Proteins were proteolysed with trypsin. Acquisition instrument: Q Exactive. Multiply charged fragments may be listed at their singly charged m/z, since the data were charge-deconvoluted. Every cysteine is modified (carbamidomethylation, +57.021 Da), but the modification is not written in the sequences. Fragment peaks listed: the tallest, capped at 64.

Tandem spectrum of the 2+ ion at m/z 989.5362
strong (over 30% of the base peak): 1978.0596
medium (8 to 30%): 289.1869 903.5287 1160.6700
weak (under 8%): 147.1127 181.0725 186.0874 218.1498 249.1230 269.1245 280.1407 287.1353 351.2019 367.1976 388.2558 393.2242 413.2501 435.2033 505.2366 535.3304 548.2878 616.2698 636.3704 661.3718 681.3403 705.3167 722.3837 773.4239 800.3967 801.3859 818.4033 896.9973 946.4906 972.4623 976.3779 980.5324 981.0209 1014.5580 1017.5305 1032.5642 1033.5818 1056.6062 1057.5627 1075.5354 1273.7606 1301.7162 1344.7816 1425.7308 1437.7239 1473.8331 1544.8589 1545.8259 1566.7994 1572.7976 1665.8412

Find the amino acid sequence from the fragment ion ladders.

At charge 2+, a precursor m/z of 989.5362 gives a neutral mass of 1977.058 Da.

y ions in order from the C-terminus, measured from water plus a proton (19.018):
y1 147.1127: +128.0949 = K
y2 218.1498: +71.0371 = A
y3 289.1869: +71.0371 = A
y4 388.2558: +99.0689 = V
y5 535.3304: +147.0746 = F
y6 636.3704: +101.0400 = T
y(n) 903.5287: +267.1583 = a gap of unknown composition
y(n) 1032.5642: +129.0355 = E
y(n) 1160.6700: +128.1058 = K
y(n) 1273.7606: +113.0906 = L/I
y(n) 1344.7816: +71.0210 = A
y(n) 1473.8331: +129.0515 = E
y(n) 1544.8589: +71.0258 = A
How far from the last y ion to MH+? 433.21 = a gap of unknown composition

b ions in order from the N-terminus, measured from a proton (1.007):
b2 186.0874: +185.0801 = maybe A + N, or G + Q; order not shown
b3 287.1353: +101.0479 = T
b5 505.2366: +218.1013 = maybe A + F; order not shown
b7 705.3167: +200.0801 = maybe A + E; order not shown
b8 818.4033: +113.0866 = L/I
b9 946.4906: +128.0873 = K
b10 1075.5354: +129.0448 = E

b 287.1353 plus y 1544.8589 differs from the neutral mass plus two protons by 147.08 = F

From these steps alone: (185.0801 Da)TFAEALKE(267.1583 Da)TFVAAK. Any L could be I.

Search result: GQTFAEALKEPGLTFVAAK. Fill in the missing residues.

GQ weighs 185.080, for the gap of 185.0801.
PGL weighs 267.158, for the gap of 267.1583.
Its calculated mass is 1977.057 Da, and the precursor gives 1977.058.

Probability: 0.99
Fragment matches:
ion	m/z
y1	147.11
b2	186.09
y2	218.15
internal TF	249.12
b3-H2O	269.12
b3	287.14
y3	289.19
y4	388.26
b5	505.24
y5	535.33
b6-H2O	616.27
y6	636.37
b7	705.32
b14^2	722.38
b8-H2O	800.40
b8-NH3	801.39
b8	818.40
y17^2	897.00
y9	903.53
b9	946.49
precursor-H2O^2	980.53
precursor-NH3^2	981.02
y10-H2O	1014.56
y10	1032.56
b10	1075.54
y11	1160.67
y12	1273.76
y13	1344.78
b14-H2O	1425.73
y14	1473.83
y15	1544.86
b15-H2O	1572.80
precursor	1978.06